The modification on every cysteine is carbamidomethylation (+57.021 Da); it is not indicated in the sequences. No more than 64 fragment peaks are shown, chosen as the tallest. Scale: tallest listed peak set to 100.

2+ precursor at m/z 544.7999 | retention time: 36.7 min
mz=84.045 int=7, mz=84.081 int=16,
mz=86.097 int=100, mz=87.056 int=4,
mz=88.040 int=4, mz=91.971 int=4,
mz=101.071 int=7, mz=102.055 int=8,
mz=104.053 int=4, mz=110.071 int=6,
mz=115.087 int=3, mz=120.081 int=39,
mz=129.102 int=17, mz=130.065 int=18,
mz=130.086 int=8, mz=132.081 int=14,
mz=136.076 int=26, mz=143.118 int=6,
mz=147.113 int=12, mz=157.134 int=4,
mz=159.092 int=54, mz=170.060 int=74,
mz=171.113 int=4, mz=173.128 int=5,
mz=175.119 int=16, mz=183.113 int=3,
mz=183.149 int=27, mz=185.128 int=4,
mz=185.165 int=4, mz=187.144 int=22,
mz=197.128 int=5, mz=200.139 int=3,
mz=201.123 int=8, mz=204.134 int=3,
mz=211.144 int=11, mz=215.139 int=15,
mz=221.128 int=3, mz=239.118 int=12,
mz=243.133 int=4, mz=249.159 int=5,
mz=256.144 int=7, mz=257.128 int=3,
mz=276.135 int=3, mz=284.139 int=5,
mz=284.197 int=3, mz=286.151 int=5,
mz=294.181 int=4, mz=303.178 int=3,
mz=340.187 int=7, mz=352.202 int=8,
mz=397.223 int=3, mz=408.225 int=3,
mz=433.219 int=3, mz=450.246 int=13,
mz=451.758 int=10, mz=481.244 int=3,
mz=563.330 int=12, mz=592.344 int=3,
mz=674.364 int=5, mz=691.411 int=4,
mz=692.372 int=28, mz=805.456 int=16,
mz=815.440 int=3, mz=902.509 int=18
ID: WPIEIFQR
Posterior probability: 99%
Alternative assignments: n/a
Modified residues: none; Bond coverage: 7 of 7; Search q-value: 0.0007; Residues the ladder does not order: none
Matched peaks: 175.119 y1 +R, 303.178 y2 +Q, 450.246 y3 +F, 563.330 y4 +I, 692.372 y5 +E, 805.456 y6 +I, 902.509 y7 +P, 451.758 y7++, 284.139 b2 +WP, 397.223 b3 +I, 286.151 y2-NH3, 433.219 y3-NH3, 674.364 y5-H2O, 256.144 a2, 183.149 int(PI-CO), 211.144 int(PI), 215.139 int(IE-CO), 243.133 int(IE), 276.135 int(FQ), 340.187 int(PIE), 84.045 Imm-E-H2O, 86.097 Imm-L/I, 101.071 Imm-Q, 102.055 Imm-E, 120.081 Imm-F, 159.092 Imm-W

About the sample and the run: Protein cleavage by trypsin. Instrument: Q Exactive, HCD.